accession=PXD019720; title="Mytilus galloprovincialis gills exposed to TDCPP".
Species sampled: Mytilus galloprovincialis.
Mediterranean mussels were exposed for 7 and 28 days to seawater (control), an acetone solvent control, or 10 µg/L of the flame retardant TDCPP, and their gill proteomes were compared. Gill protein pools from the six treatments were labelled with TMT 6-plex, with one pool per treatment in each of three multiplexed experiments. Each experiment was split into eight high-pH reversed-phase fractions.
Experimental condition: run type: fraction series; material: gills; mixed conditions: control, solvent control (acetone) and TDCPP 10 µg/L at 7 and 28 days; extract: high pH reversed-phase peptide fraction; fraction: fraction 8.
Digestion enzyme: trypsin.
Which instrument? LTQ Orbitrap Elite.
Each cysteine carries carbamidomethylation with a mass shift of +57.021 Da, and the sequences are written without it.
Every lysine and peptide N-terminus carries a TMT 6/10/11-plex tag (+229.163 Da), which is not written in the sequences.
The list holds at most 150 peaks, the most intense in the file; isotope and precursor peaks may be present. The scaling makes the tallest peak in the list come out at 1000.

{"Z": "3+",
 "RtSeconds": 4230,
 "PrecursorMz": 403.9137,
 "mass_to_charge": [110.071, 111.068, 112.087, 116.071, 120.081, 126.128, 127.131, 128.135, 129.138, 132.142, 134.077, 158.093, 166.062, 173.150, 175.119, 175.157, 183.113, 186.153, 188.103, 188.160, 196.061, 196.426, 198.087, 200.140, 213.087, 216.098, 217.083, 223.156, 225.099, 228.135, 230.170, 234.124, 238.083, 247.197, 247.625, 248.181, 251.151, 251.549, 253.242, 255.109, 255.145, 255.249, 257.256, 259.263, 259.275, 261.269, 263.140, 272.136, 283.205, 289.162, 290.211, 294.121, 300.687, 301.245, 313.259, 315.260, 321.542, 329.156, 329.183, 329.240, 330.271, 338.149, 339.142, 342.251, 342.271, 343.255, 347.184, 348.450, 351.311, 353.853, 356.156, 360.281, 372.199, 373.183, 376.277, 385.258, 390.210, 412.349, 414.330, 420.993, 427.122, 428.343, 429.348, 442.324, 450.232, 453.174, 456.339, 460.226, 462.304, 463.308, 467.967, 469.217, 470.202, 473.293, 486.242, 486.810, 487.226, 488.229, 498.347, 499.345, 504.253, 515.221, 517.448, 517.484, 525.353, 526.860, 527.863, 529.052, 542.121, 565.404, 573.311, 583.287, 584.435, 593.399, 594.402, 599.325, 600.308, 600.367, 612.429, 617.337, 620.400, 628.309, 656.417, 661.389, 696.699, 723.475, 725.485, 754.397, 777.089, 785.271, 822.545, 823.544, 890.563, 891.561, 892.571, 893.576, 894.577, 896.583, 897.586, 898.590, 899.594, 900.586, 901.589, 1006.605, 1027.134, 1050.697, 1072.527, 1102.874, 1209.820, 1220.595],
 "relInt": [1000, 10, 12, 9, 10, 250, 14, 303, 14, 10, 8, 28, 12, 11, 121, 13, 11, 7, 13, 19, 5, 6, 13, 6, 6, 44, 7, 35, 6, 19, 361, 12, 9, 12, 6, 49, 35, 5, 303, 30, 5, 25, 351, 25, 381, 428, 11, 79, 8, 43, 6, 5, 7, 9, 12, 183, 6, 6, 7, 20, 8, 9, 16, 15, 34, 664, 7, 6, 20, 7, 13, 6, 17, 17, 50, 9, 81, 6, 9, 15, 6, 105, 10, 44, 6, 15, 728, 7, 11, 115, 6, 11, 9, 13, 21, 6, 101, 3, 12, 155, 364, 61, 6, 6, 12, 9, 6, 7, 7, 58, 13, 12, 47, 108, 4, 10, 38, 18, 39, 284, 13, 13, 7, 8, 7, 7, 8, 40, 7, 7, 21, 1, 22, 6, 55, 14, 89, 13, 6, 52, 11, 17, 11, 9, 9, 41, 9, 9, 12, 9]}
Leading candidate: LLHLNTNR, confident, 99%
Modified residues: only the fixed ones
Chemical formula: C50[13C]4H93N16[15N]O14
Protein match: MIR domain-containing protein (MGAL_10B055906, A0A8B6BQR5)
Location: 100-107
Protein's organism: Mytilus galloprovincialis
Residues whose order the peaks leave open: none
Interpreted peaks: 110.071 immonium H, 112.087 immonium R-NH3, 126.128 reporter ion, 127.131 reporter ion, 128.135 reporter ion, 129.138 reporter ion, 158.093 y1-NH3, 175.119 y1, 188.103 int(NT-CO), 198.087 int(NT-H2O), 200.140 int(LN-CO), 216.098 int(NT), 223.156 int(LH-CO), 228.135 int(LN), 230.170 tag ion, 251.151 int(LH), 272.136 y2-NH3, 289.162 y2, 315.260 a1, 329.183 int(LNT), 343.255 b1, 372.199 y3-H2O, 373.183 y3-NH3, 390.210 y3, 428.343 a2, 429.348 a2 M+1, 456.339 b2, 486.242 y4-H2O, 487.226 y4-NH3, 488.229 y4-NH3 M+1, 504.253 y4, 565.404 a3, 593.399 b3, 594.402 b3 M+1, 599.325 y5-H2O, 600.308 y5-NH3, 617.337 y5, 754.397 y6